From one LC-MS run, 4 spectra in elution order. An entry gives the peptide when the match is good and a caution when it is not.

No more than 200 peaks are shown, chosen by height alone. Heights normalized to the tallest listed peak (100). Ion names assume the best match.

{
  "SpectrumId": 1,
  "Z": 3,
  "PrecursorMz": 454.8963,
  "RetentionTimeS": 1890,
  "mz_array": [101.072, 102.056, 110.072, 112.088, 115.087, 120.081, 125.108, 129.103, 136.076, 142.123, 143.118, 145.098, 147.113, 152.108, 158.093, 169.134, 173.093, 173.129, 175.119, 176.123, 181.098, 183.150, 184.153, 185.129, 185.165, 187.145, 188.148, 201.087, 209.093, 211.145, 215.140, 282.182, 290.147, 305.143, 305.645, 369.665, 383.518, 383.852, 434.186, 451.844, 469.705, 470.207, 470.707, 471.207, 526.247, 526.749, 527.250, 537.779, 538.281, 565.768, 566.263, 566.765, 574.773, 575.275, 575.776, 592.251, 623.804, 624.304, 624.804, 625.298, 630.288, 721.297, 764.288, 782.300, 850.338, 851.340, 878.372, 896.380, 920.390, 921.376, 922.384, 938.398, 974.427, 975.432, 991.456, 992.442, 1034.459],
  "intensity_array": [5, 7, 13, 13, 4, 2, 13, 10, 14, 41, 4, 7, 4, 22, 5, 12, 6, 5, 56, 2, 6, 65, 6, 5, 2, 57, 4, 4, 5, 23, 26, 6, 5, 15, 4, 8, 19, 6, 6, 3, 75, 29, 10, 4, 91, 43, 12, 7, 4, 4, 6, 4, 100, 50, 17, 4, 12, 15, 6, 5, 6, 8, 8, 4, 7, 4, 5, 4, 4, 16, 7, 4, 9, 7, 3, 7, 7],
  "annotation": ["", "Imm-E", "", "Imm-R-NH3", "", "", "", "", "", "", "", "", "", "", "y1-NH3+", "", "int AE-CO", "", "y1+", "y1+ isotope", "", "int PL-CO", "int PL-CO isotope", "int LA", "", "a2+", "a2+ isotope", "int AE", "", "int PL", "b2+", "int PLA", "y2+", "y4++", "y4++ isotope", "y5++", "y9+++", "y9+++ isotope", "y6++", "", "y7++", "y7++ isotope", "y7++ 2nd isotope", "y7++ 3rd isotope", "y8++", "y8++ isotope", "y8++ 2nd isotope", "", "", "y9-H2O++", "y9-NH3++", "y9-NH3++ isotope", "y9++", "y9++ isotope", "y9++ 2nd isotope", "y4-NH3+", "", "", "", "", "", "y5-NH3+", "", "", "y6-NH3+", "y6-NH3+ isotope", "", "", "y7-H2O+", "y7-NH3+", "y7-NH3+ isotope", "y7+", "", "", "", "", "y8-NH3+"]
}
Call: LTPLAEEM(diox)RDR
Est. probability: 0.85

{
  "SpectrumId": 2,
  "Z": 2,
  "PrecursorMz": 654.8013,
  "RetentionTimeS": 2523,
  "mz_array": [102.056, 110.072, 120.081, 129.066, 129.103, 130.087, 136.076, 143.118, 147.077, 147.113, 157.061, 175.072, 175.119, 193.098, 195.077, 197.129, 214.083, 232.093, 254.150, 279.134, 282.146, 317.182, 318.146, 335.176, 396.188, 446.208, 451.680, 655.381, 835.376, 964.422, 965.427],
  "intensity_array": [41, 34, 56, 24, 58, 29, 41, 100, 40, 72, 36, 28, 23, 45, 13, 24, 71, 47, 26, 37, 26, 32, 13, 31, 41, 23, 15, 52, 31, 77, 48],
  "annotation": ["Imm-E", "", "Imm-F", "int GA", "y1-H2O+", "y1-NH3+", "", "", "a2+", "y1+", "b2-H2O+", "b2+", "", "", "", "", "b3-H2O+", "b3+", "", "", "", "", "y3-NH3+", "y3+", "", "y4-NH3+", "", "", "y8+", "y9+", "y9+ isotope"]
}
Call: SSGIEN(-nh3)GAFQGMK
Est. probability: 0.45
Other candidates: SSGIENGAFQ(-nh3)GMK (0.30)
The fragments leave the site open.

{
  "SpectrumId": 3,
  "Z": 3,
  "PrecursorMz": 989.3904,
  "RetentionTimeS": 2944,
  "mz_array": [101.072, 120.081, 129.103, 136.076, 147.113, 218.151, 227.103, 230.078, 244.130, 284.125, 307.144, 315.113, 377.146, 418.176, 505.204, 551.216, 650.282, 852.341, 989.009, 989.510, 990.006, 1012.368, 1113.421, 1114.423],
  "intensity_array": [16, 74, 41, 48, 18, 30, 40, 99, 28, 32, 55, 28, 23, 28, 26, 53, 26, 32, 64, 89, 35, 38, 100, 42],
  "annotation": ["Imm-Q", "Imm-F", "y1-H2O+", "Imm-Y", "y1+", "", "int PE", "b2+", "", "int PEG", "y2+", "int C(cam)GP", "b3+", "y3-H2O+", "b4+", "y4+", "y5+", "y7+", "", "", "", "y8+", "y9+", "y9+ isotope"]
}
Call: (cam)-DGFQC(cam)GPC(cam)PEGYTGNGVTC(cam)SDVDEC(cam)K
Est. probability: 0.40

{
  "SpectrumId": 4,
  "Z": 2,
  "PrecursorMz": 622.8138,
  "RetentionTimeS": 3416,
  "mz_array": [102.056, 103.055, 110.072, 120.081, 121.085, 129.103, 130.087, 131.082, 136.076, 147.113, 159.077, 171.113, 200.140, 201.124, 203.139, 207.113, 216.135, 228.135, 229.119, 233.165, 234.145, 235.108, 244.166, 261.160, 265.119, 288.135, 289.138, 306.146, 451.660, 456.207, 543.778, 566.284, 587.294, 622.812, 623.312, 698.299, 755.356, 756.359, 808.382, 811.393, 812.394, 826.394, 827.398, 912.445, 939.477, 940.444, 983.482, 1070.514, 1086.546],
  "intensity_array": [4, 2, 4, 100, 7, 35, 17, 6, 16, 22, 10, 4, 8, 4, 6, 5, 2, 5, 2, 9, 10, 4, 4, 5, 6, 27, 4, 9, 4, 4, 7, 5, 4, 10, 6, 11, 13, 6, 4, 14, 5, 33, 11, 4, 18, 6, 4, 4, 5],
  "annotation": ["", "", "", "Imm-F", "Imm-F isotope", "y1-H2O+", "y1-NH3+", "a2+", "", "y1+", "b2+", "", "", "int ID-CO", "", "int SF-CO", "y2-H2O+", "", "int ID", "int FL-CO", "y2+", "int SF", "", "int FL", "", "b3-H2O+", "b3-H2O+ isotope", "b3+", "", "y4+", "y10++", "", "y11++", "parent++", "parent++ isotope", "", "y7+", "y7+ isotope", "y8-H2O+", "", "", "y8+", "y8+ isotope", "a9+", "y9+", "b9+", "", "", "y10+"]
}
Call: ASFLAAIDEASK plus a sodium ion in place of a proton (+21.982 Da), site not determined
Est. probability: 0.90

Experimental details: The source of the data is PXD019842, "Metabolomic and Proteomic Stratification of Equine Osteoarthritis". The biological material was derived from Equus caballus. Conditions of this sample: material: synovial fluid; extract: ProteoMiner depleted. Protein digestion was performed with trypsin. The measurements were made on Q Exactive.